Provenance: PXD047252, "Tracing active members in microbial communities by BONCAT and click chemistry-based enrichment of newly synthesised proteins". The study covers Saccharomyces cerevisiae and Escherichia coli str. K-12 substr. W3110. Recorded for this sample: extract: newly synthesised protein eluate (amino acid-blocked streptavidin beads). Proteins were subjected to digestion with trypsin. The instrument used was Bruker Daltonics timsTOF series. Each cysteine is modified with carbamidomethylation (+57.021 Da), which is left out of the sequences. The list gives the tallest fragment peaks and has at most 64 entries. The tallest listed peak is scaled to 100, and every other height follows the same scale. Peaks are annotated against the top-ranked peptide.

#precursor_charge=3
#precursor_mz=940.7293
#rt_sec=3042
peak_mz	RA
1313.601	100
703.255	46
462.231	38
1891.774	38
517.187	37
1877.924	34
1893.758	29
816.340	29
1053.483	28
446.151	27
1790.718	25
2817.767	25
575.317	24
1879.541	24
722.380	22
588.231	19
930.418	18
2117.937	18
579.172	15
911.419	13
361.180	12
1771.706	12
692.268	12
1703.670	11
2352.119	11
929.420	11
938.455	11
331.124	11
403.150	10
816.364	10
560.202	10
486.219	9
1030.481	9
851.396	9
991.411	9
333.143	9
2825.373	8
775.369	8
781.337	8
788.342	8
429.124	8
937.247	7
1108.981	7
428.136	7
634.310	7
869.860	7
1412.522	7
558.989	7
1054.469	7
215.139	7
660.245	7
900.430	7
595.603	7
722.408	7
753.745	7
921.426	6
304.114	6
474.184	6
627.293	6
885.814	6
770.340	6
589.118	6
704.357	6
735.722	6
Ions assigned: [(215.14, "internal IT"), (304.11, "internal TSD"), (331.12, "b3"), (361.18, "y3"), (428.14, "b4-H2O"), (446.15, "b4"), (462.23, "y4"), (517.19, "b5"), (575.32, "y5"), (588.23, "b6"), (703.26, "b7"), (722.38, "y6"), (788.34, "a8"), (816.34, "b8"), (911.42, "b9-H2O"), (921.43, "y8-NH3"), (929.42, "b9"), (938.46, "y8"), (1030.48, "b10"), (1053.48, "y9"), (1313.60, "y11"), (1703.67, "y14"), (1790.72, "y15"), (1891.77, "y16"), (2117.94, "y18")]
Sequence: [Carbamyl]-TDADAADLITSDCDPYDSEFITGER, 0.85
Theoretical neutral mass: 2819.1716 Da | Matched intensity: 58% | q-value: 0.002 | From protein: Isocitrate lyase (aceA, P0A9G6) | Location: 233-257 | Organism: Escherichia coli | Measured neutral mass: 2819.166 Da | Residues whose order the peaks leave open: T1-A3, D12-D14, P15-Y16, S18-E19, G23-R25